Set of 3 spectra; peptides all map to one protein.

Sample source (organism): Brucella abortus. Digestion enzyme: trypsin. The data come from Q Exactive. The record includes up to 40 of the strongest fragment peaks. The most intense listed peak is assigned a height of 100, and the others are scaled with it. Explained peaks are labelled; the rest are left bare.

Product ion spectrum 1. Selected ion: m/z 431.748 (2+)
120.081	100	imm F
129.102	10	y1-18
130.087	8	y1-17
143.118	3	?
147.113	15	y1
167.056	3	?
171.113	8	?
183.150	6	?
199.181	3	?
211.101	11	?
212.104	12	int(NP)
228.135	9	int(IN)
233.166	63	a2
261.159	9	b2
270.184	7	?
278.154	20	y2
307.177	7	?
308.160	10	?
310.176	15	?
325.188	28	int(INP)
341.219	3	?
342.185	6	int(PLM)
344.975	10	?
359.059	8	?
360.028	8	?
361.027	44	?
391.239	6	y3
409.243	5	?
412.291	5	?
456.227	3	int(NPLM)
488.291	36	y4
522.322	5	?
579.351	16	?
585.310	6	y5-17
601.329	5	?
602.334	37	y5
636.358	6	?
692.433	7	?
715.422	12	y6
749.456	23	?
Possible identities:
1) FINPLMK (99%)
Probable co-eluting peptide: LGIGLVYK (2+), giving b2 = 171.11, y2 = 310.18, b4 = 341.22, y3 = 409.24, y5 = 579.35, y6 = 692.43, y7 = 749.46

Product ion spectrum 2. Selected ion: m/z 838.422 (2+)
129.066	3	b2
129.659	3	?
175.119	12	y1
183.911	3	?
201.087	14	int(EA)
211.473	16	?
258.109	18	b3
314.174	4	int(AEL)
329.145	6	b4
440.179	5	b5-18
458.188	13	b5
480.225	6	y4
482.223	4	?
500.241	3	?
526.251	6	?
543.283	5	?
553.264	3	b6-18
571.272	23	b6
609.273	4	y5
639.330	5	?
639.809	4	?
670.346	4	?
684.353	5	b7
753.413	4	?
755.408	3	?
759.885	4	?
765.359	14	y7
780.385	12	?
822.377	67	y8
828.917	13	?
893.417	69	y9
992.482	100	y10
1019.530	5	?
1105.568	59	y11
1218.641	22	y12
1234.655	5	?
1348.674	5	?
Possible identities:
1) AGEAELIVAGGVESMSR (99%)

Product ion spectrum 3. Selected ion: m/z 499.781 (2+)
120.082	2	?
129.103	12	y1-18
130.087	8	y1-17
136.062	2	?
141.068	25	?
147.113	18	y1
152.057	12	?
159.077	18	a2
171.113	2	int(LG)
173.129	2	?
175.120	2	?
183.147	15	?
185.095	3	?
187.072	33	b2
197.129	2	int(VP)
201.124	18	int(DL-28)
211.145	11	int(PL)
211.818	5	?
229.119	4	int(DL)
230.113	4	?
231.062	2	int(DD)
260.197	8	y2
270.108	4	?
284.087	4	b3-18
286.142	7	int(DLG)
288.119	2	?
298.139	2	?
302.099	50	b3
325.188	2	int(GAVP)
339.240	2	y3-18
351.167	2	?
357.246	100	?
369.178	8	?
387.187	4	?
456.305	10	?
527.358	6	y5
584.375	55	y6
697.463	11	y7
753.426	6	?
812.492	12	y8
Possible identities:
1) ADDLGAVPLK (99%)

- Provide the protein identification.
  Thiolase (pcaF, Q2YKP8).

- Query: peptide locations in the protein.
  ADDLGAVPLK (26-35), AGEAELIVAGGVESMSR (106-122), FINPLMK (149-155).

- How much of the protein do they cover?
  Coverage 9% (34/374 residues).